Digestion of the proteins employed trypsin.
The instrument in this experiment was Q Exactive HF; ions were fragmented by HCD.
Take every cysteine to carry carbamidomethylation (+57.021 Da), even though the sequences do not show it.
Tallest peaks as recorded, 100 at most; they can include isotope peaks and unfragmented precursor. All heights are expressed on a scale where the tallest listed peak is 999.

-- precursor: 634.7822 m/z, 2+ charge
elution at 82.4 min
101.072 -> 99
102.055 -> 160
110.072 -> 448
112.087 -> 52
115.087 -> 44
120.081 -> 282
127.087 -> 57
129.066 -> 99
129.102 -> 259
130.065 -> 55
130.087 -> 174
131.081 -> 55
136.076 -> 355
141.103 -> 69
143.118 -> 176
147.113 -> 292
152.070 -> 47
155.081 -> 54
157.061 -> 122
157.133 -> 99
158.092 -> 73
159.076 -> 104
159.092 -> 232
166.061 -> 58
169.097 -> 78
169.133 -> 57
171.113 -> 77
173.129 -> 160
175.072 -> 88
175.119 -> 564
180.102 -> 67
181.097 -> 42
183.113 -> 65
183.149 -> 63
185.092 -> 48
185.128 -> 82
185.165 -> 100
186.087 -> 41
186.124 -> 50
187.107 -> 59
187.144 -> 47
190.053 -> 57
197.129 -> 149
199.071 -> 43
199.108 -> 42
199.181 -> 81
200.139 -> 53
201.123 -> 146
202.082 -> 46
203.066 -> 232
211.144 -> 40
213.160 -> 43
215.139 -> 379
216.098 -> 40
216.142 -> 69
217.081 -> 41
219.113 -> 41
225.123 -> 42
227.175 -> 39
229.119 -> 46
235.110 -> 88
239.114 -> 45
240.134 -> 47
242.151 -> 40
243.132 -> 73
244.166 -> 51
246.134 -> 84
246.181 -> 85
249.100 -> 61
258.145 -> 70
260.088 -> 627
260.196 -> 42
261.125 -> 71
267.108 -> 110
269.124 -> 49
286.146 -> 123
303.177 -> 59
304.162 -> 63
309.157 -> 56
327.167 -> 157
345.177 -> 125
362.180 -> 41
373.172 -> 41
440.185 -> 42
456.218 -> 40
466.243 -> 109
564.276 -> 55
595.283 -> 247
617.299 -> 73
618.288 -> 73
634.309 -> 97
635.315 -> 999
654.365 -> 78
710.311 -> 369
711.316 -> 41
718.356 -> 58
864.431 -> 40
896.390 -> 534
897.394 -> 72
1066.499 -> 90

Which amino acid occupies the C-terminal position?
R, arginine.

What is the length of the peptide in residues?
Residues: 10.

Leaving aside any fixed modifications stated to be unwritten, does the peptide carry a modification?
Yes. Modification(s): deamidation on N2.

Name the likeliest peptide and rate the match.
SN(deam)GLWDEYQR, secure, 98%

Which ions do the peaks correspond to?
- 101.072: imm(Q)
- 102.055: imm(E)
- 112.087: imm(R-NH3)
- 136.076: imm(Y)
- 158.092: y_1-NH3
- 159.092: imm(W)
- 175.072: a_2
- 175.119: y_1
- 203.066: b_2
- 260.088: b_3
- 303.177: y_2
- 345.177: a_4
- 373.172: b_4
- 440.185: y_6-NH3 2+
- 466.243: y_3
- 595.283: y_4
- 710.311: y_5
- 711.316: y_5 isotope
- 896.390: y_6
- 897.394: y_6 isotope
- 1066.499: y_8

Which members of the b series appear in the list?
b2, b3 and b4.

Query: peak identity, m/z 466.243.
The identity of the m/z 466.243 peak is y_3: the last 3 residues (YQR), charge 1+.

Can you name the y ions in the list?
y1, y2, y3, y4, y5, y6 and y8.